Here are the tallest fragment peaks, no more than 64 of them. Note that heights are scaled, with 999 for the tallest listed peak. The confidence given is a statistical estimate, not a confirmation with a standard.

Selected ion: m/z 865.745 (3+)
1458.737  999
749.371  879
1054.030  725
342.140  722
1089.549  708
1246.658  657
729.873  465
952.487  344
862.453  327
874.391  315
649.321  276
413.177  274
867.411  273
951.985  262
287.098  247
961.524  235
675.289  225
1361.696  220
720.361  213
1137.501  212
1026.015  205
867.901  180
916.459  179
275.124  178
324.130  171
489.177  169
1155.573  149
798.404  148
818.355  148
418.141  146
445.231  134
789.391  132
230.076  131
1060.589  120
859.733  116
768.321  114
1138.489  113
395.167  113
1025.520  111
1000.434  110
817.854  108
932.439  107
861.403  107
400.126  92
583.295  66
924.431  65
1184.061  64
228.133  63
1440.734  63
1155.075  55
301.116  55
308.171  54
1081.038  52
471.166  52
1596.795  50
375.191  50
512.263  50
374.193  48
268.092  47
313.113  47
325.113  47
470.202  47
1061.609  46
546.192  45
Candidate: GGDGMAGFAVHHPN[Deamidated]GEVVLPYQWR
Conf.: 98%
Next best: none
Molecular formula: C117H167N33O33S; Matched intensity: 73%; Bonds covered: 15 of 23; Measured neutral mass: 2594.213 Da
Peak assignments:
749.371	y5
375.191	y5++
862.453	y6
961.524	y7
1060.589	y8
1246.658	y10
1361.696	y11
1458.737	y12
729.873	y12++
798.404	y13++
916.459	y15++
951.985	y16++
1025.520	y17++
1054.030	y18++
1089.549	y19++
1155.075	y20++
230.076	b3
287.098	b4
418.141	b5
489.177	b6
546.192	b7
1000.434	b11
1137.501	b12
675.289	b14++
768.321	b16++
817.854	b17++
1440.734	y12-H2O
789.391	y13-H2O++
1081.038	y19-NH3++
400.126	b5-H2O
471.166	b6-H2O
859.733	p-H2O+++
275.124	int(HH)
308.171	int(AVH)
374.193	int(VHH)
445.231	int(AVHH)
818.355	b17++ isotope
952.487	y16++ isotope
1026.015	y17++ isotope
1155.573	y20++ isotope

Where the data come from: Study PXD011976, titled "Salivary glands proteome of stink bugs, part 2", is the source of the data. The specimen is from Nezara viridula. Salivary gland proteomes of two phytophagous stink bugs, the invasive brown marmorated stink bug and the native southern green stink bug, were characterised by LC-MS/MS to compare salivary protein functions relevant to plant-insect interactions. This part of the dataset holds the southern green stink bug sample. Recorded for this sample: material: salivary glands; sex and stage: mature female; extract: soluble protein extract, trypsin digest. Enzyme: trypsin. The instrument in this experiment was Q Exactive Plus.